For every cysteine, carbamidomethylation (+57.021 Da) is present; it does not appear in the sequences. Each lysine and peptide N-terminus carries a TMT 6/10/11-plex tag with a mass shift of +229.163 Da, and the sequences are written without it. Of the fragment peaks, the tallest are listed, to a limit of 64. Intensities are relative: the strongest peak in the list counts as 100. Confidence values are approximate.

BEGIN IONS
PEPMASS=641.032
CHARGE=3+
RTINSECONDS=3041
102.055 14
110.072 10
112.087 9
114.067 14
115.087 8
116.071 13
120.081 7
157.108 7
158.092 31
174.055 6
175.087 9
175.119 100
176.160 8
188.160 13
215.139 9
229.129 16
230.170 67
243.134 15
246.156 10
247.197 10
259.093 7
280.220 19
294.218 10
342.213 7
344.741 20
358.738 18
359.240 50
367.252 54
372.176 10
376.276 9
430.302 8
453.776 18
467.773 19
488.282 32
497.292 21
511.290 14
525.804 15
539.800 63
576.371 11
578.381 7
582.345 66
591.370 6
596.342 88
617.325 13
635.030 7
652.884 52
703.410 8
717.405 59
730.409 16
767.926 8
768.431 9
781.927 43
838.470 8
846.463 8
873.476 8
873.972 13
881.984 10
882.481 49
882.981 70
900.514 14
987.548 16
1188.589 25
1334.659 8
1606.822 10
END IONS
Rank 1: KEW[Dioxidation]SGLLEELAR
Match probability: 0.90
Modified residues: dioxidation on W3; Molecular formula: C80[13C]8H143N19[15N]2O26; Bonds covered: 11 of 11; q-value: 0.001; Organism: Mus musculus; Residues the ladder does not order: none
Fragment ions:
ion	m/z
y1 +R	175.12
y2 +A	246.16
y3 +L	359.24
y4 +E	488.28
y5 +E	617.33
y6 +L	730.41
y8 +GL	900.51
y9 +S	987.55
y11 +EW[Dioxidation]	1334.66
b1++ +K	294.22
b2++ +E	358.74
b3++ +W[Dioxidation]	467.77
b4++ +S	511.29
b5++ +G	539.80
b6++ +L	596.34
b7++ +L	652.88
b8++ +E	717.41
b9++ +E	781.93
b10++ +L	838.47
y1-H2O	157.11
y1-NH3	158.09
y2-NH3	229.13
y3-NH3	342.21
y10-NH3	1188.59
parent-H2O+++	635.03
internal LE-CO	215.14
internal LE	243.13
internal EE	259.09
internal LEE	372.18
E immonium	102.06
R-NH3 immonium	112.09
whole tag	230.17

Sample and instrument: The sample material stems from Mus musculus. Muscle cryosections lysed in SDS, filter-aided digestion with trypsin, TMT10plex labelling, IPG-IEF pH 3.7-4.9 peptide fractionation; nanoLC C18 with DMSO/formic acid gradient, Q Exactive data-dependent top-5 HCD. Recorded for this sample: strain: C57BL/6 background; material: tibialis anterior muscle; health: mixed: healthy and Duchenne muscular dystrophy models; multiplexed genotypes: wild type, mdx, mdx52 (3 mice each); fraction: IEF fraction 66. Enzyme used for proteolysis: trypsin. Spectra were acquired by HCD fragmentation; the instrument was Q Exactive.